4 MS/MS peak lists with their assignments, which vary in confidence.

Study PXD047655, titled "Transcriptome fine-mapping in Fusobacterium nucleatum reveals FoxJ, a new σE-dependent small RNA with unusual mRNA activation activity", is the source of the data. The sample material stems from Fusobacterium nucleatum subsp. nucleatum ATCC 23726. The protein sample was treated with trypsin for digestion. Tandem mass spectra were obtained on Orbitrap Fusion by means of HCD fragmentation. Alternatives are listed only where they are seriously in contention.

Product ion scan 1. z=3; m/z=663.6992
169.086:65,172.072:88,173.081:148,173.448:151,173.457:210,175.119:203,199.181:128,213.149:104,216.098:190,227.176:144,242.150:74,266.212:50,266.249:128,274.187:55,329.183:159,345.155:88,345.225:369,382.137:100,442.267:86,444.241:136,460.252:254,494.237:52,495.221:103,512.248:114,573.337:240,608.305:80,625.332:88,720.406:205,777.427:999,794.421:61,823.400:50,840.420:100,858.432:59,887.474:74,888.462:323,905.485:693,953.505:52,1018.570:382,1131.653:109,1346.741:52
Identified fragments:
| m/z | ion |
|---|---|
| 175.119 | y1 +R |
| 274.187 | y2 +V |
| 345.225 | y3 +A |
| 460.252 | y4 +D |
| 573.337 | y5 +L |
| 720.406 | y6 +F |
| 777.427 | y7 +G |
| 905.485 | y8 +Q |
| 1018.570 | y9 +I |
| 1131.653 | y10 +I |
| 1346.741 | y12 +SQ |
| 172.072 | b2 +GN |
| 858.432 | b9 |
| 887.474 | y8-H2O |
| 888.462 | y8-NH3 |
| 444.241 | y8-H2O²⁺ |
| 512.248 | b6-H2O |
| 625.332 | b7-H2O |
| 840.420 | b9-H2O |
| 953.505 | b10-H2O |
| 199.181 | int. IL-CO |
| 216.098 | int. SQ |
| 227.176 | int. IL |
| 242.150 | int. QI |
| 329.183 | int. LSQ |
| 442.267 | int. ILSQ |
Suggested sequence: GNSGTILSQIIQGFLDAVR
Assignment confidence: 99%
Bonds covered: 12 of 18

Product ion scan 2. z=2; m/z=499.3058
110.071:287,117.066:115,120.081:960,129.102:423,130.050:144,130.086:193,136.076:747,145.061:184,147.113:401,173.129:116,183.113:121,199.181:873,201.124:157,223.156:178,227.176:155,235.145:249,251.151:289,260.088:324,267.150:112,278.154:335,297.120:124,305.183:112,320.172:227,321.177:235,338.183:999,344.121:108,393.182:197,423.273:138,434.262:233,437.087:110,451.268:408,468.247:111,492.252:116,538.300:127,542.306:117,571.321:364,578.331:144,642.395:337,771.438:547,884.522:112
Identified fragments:
| m/z | ion |
|---|---|
| 147.113 | y1 +K |
| 321.177 | y3 +SS |
| 434.262 | y4 +I |
| 571.321 | y5 +H |
| 771.438 | y7 +SI |
| 884.522 | y8 +I |
| 227.176 | b2 +II |
| 129.102 | y1-H2O |
| 130.086 | y1-NH3 |
| 199.181 | a2 |
| 320.172 | int. SIH-H2O |
| 338.183 | int. SIH |
| 451.268 | int. ISIH |
| 110.071 | H immonium |
Suggested sequence: IISIHISSK
Assignment confidence: 35%
Also possible: IISLHISSK (confidence 30%); ILSIHISSK (confidence 30%)

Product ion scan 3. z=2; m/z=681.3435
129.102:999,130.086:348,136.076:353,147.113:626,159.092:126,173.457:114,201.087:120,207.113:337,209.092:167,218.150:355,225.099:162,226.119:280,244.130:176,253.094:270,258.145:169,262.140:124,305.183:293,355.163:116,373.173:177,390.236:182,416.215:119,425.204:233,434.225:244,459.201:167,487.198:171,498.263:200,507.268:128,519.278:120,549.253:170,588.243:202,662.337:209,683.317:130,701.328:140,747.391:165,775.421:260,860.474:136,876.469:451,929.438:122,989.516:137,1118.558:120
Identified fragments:
| m/z | ion |
|---|---|
| 147.113 | y1 +K |
| 218.150 | y2 +A |
| 390.236 | y4 +TA |
| 519.278 | y5 +E |
| 747.391 | y7 +DI |
| 860.474 | y8 +I |
| 989.516 | y9 +E |
| 1118.558 | y10 +E |
| 244.130 | b2 +DK |
| 373.173 | b3 +E |
| 129.102 | y1-H2O |
| 130.086 | y1-NH3 |
| 226.119 | b2-H2O |
| 355.163 | b3-H2O |
Suggested sequence: DKEEIDIETAAK
Assignment confidence: 99%
Bonds covered: 8 of 11
Likely interfering peptide: AYDHTLLDESAK (2+), giving y3 305.183, y4 434.225, b4 487.198, y5 549.253, b5 588.243, y6 662.337, b6 701.328, y7 775.421, y8 876.469, b8 929.438

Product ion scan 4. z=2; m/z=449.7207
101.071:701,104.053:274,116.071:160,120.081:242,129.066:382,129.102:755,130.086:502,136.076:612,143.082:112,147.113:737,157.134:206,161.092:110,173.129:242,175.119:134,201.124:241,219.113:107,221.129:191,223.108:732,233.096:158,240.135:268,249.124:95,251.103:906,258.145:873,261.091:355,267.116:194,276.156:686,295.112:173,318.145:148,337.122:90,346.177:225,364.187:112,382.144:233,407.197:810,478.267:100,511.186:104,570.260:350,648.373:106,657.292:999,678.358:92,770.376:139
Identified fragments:
| m/z | ion |
|---|---|
| 147.113 | y1 +K |
| 276.156 | y2 +E |
| 407.197 | y3 +M |
| 570.260 | y4 +Y |
| 657.292 | y5 +S |
| 770.376 | y6 +I |
| 129.066 | b2 +GA |
| 129.102 | y1-H2O |
| 130.086 | y1-NH3 |
| 258.145 | y2-H2O |
| 101.071 | a2 |
| 173.129 | int. IS-CO |
| 201.124 | int. IS |
| 223.108 | int. SY-CO |
| 233.096 | int. ME-CO |
| 251.103 | int. SY |
| 261.091 | int. ME |
| 267.116 | int. YM-CO |
| 295.112 | int. YM |
| 346.177 | int. ISY-H2O |
| 364.187 | int. ISY |
| 382.144 | int. SYM |
| 511.186 | int. SYME |
| 104.053 | M immonium |
| 136.076 | Y immonium |
Suggested sequence: GAISYMEK
Assignment confidence: 99%
Bonds covered: 6 of 7